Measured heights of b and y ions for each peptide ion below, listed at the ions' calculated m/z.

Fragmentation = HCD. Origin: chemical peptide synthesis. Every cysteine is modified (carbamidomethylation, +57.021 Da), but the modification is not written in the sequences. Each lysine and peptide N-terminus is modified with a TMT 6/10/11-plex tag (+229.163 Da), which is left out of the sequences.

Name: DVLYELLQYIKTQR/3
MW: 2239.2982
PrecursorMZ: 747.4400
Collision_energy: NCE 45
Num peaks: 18
175.119 32 y1
303.178 8 y2
345.197 81 b1
404.225 7 y3
444.266 63 b2
557.350 94 b3
720.413 60 b4
761.483 9 y4
849.456 100 b5
874.567 10 y5
962.540 31 b6
1037.630 15 y6
1075.624 12 b7
1165.689 14 y7
1278.773 12 y8
1366.746 3 b9
1391.857 6 y9
1520.900 5 y10

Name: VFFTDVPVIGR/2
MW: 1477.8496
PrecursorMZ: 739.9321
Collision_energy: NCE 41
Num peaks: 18
175.119 42 y1
232.140 15 y2
329.239 66 b1
345.224 10 y3
444.293 3 y4
476.307 32 b2
541.346 36 y5
623.375 17 b3
640.414 100 y6
724.423 5 b4
755.441 6 y7
839.450 66 b5
856.489 6 y8
938.518 20 b6
1003.557 8 y9
1035.571 3 b7
1134.640 3 b8
1150.625 17 y10

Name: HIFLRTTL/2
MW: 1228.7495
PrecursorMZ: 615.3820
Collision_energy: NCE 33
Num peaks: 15
132.102 5 y1
233.150 20 y2
334.197 5 y3
367.229 100 b1
370.736 8 b4 2+
448.787 71 b5 2+
480.313 55 b2
490.298 16 y4
499.311 16 b6 2+
549.835 41 b7 2+
603.382 16 y5
627.382 37 b3
740.466 26 b4
750.451 49 y6
863.535 80 y7

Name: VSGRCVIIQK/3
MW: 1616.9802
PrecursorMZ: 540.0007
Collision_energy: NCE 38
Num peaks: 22
252.671 3 y2 2+
309.213 3 y3 2+
315.200 34 b4 2+
329.239 20 b1
376.276 92 y1
395.216 20 b5 2+
416.271 9 b2
444.750 19 b6 2+
473.292 7 b3
501.292 35 b7 2+
504.334 99 y2
557.834 19 b8 2+
573.355 4 y7 2+
601.866 6 y8 2+
617.418 100 y3
621.863 21 b9 2+
629.393 7 b4
645.382 33 y9 2+
829.571 12 y5
989.602 9 y6
1001.576 5 b7
1114.660 7 b8